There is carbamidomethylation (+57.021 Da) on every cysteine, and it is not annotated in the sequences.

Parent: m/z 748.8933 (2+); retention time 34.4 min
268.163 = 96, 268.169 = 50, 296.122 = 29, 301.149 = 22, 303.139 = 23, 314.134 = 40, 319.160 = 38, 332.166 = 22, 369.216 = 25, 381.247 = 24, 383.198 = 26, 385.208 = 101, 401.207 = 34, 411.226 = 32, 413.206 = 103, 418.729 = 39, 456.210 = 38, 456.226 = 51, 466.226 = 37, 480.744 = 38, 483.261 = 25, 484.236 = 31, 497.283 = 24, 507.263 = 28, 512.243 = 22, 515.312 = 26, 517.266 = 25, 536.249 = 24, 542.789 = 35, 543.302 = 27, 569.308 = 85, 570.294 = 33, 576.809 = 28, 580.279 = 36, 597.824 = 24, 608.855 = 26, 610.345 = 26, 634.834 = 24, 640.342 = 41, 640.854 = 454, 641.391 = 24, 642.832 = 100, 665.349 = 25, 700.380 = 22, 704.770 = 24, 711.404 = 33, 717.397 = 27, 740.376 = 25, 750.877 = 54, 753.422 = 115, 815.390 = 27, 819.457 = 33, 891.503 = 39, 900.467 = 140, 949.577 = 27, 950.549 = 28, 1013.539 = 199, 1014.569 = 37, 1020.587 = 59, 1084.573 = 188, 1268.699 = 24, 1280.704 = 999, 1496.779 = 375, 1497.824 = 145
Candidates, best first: {"TDPVAIM[Oxidation]LAIHDGK": "99%"}
Formula: C65H109N17O21S
Calculated monoisotopic mass: 1495.7705 Da
Precursor error: +1.1 ppm
Share of listed intensity explained: 71%
From protein: NAD(+) diphosphatase (CCNA_00267, A0A0H3C5J2)
Taxon: Caulobacter vibrioides
Ions assigned: 268.16 = PVA internal | 296.12 = b3-H2O | 301.15 = y3-H2O | 314.13 = b3 | 319.16 = y3 | 332.17 = AIM[Oxidation] internal | 381.25 = PVAI internal | 385.21 = a4 | 413.21 = b4 | 456.23 = y4 | 466.23 = b5-H2O | 484.24 = b5 | 542.79 = y10(2+) | 569.31 = y5 | 608.86 = y12-CH4SO(2+) | 640.34 = y6 | 640.85 = y12(2+) | 740.38 = p-NH3(2+) | 753.42 = y7 | 900.47 = y8 | 1013.54 = y9 | 1020.59 = y10-CH4SO | 1084.57 = y10 | 1280.70 = y12 | 1496.78 = p

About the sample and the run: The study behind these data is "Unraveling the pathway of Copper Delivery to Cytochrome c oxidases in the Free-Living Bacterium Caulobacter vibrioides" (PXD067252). Sample species: Caulobacter vibrioides NA1000. Sample conditions: strain: NA1000; material: whole cells. The peptides come from proteins digested with trypsin. Data were collected on timsTOF Pro.